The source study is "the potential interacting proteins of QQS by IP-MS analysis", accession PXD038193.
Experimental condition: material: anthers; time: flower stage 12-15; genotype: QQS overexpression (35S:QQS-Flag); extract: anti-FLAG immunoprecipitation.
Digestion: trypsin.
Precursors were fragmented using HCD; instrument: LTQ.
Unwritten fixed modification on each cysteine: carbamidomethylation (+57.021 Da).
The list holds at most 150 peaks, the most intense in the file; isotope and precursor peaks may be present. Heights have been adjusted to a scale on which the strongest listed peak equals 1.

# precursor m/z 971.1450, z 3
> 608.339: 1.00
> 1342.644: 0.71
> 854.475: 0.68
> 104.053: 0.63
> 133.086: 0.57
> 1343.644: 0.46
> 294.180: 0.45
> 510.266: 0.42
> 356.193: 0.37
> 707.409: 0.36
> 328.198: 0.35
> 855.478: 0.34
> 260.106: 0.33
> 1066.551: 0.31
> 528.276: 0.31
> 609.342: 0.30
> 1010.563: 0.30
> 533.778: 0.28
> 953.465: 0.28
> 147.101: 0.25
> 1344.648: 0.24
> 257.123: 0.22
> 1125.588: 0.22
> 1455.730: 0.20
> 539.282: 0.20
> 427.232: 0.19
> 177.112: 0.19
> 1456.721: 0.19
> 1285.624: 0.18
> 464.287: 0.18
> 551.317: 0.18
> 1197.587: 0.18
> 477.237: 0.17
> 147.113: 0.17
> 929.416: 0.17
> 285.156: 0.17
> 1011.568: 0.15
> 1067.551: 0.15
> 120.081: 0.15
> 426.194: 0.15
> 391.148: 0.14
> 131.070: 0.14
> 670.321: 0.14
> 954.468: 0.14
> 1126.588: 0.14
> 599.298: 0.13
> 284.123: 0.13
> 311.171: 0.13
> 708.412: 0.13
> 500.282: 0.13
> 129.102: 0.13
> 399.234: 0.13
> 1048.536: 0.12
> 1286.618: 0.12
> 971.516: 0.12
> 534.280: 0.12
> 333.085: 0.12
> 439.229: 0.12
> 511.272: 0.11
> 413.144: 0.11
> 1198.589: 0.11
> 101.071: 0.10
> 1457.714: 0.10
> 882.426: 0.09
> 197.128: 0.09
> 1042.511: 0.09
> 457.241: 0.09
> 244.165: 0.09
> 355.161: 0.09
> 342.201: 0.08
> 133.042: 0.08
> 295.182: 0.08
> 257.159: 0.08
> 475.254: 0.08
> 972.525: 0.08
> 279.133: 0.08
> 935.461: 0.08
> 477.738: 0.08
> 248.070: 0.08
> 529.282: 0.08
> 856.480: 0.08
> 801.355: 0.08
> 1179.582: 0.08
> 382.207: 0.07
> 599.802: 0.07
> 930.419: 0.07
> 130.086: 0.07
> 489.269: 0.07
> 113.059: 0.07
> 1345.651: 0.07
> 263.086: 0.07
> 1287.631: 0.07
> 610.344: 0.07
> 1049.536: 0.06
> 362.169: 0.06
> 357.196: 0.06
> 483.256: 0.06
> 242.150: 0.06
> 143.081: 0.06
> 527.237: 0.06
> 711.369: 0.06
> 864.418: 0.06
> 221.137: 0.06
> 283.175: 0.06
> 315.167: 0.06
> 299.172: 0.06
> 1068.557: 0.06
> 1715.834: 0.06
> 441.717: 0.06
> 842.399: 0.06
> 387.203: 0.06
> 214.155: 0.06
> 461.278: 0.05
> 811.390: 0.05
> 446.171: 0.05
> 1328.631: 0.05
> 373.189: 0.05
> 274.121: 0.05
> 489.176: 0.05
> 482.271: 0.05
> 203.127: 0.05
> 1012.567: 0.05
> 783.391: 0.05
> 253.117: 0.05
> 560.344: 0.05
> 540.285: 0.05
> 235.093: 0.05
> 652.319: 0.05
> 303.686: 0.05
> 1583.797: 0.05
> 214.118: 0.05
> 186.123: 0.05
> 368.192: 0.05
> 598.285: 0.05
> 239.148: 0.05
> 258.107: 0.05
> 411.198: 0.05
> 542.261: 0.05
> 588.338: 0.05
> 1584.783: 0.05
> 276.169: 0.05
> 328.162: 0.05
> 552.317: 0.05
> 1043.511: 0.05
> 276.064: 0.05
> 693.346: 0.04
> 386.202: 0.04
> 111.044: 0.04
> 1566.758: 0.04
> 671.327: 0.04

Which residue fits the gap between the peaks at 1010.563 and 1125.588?
Here the gap is 115.025, a match for aspartate (D) with its residue mass of 115.027.

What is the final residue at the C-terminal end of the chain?
The residue is lysine (K).

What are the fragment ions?
101.071 imm(Q), 104.053 imm(M), 120.081 imm(F), 129.102 y1-H2O+, 130.086 y1-NH3+, 133.042 imm(C(cam)), 143.081 b2+, 147.113 y1+, 214.118 int GGV, 214.155 int QL-CO, 235.093 int MM-CO, 242.150 int QL, 248.070 int CD-CO, 257.123 b4+, 258.107 int ADA, 260.106 int MQ, 263.086 int MM, 276.064 int CD, 276.169 y2-H2O+, 284.123 int PAD, 285.156 int AGGV, 294.180 y2+, 295.182 y2+ 13C, 299.172 int QLG, 315.167 int GSGI, 328.198 a5+, 333.085 int GCD, 355.161 int PADA, 356.193 b5+, 357.196 b5+ 13C, 373.189 int MQL, 387.203 int AALM, 391.148 int MMQ, 399.234 a6+, 426.194 int PADAA, 427.232 b6+, 446.171 int LGCD, 464.287 y4+, 500.282 a7+, 510.266 b7-H2O+, 511.272 b7-H2O+ 13C, 528.276 b7+, 529.282 b7+ 13C, 539.282 int PADAAL, 540.285 int PADAAL 13C, 551.317 y5+, 552.317 y5+ 13C, 608.339 y6+, 609.342 y6+ 13C, 610.344 y6+ 13C2, 707.409 y7+, 708.412 y7+ 13C, 783.391 y15-H2O++, 811.390 b10+, 854.475 y8+, 855.478 y8+ 13C, 856.480 y8+ 13C2, 864.418 b11-H2O+, 882.426 b11+, 935.461 b12-H2O+, 953.465 b12+, 954.468 b12+ 13C, 1010.563 y10+, 1011.568 y10+ 13C, 1012.567 y10+ 13C2, 1042.511 y20-NH3++, 1048.536 b13-H2O+, 1049.536 b13-H2O+ 13C, 1066.551 b13+, 1067.551 b13+ 13C, 1068.557 b13+ 13C2, 1125.588 y11+, 1126.588 y11+ 13C, 1179.582 b14-H2O+, 1197.587 b14+, 1198.589 b14+ 13C, 1285.624 y12+, 1286.618 y12+ 13C, 1287.631 y12+ 13C2, 1328.631 b15+, 1342.644 y13+, 1343.644 y13+ 13C, 1344.648 y13+ 13C2, 1345.651 y13+ 13C3, 1455.730 y14+, 1456.721 y14+ 13C, 1457.714 y14+ 13C2, 1566.758 y15-NH3+, 1583.797 y15+

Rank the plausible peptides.
AAGGVATPADAALMMQLGCDGVFVGSGIFK
Certainty: 99%